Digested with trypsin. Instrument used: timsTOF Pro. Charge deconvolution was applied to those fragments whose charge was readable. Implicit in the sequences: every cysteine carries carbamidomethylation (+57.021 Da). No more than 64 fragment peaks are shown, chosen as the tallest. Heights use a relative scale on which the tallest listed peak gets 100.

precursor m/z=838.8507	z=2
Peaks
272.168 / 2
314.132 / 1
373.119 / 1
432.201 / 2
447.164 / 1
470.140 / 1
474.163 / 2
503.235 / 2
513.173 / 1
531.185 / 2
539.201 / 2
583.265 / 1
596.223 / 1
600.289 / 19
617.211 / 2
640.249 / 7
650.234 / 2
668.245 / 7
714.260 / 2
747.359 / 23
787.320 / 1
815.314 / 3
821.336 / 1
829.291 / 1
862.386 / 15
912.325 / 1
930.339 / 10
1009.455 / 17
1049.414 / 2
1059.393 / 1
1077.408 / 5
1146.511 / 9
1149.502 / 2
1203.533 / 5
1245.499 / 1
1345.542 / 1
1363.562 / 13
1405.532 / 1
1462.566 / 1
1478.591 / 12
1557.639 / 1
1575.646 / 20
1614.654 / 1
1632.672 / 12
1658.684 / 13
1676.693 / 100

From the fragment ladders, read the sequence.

For the precursor at m/z 838.8507 in charge state 2+, the neutral mass is 1675.687 Da.

y series, C-terminal end first, starting from the mass of water plus a proton (19.018):
y2 272.168: +253.150 = a gap that may be P + R (this step gives no order)
y3 432.201: +160.033 = C(+57.02)
y4 503.235: +71.034 = A
y5 600.289: +97.054 = P
y6 747.359: +147.070 = F
y7 862.386: +115.027 = D
y8 1009.455: +147.069 = F
y9 1146.511: +137.056 = H
y10 1203.533: +57.022 = G
y11 1363.562: +160.029 = C(+57.02)
y12 1478.591: +115.029 = D
y13 1575.646: +97.055 = P
From: last y ion; to: whole peptide (MH+); difference: 101.05 = T

b ladder from the N-terminus, baseline proton = 1.007:
b? 314.132: +313.125 = residues left unassigned
b? 474.163: +160.031 = C(+57.02)
b? 531.185: +57.022 = G
b? 668.245: +137.060 = H
b? 815.314: +147.069 = F
b? 930.339: +115.025 = D
b? 1077.408: +147.069 = F
b? 1245.499: +168.091 = a gap that may be A + P (this step gives no order)
b? 1405.532: +160.033 = C(+57.02)
Difference between MH+ less water and the last b ion: 253.15 = a gap that may be P + R (this step gives no order)

Reading, N- to C-terminus: TPDCGHFDFPAC(253.150 Da) (unresolved stretches are given as masses).

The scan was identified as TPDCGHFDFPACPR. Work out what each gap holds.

253.150 = PR (calculated 253.154)
Peptide mass: 1675.687 Da (calculated).

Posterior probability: 0.99
What each peak is:
- y2, 272.168
- b3, 314.132
- internal PDC, 373.119
- y3, 432.201
- b4, 474.163
- y4, 503.235
- b5-H2O, 513.173
- b5, 531.185
- b9^2, 539.201
- y5-NH3, 583.265
- y5, 600.289
- a6, 640.249
- b6-H2O, 650.234
- b6, 668.245
- internal PDCGHF, 714.260
- y6, 747.359
- a7, 787.320
- b7, 815.314
- y7, 862.386
- b8-H2O, 912.325
- b8, 930.339
- y8, 1009.455
- a9, 1049.414
- b9-H2O, 1059.393
- b9, 1077.408
- y9, 1146.511
- y10, 1203.533
- b11, 1245.499
- y11-H2O, 1345.542
- y11, 1363.562
- b12, 1405.532
- y12, 1478.591
- y13-H2O, 1557.639
- y13, 1575.646
- precursor, 1676.693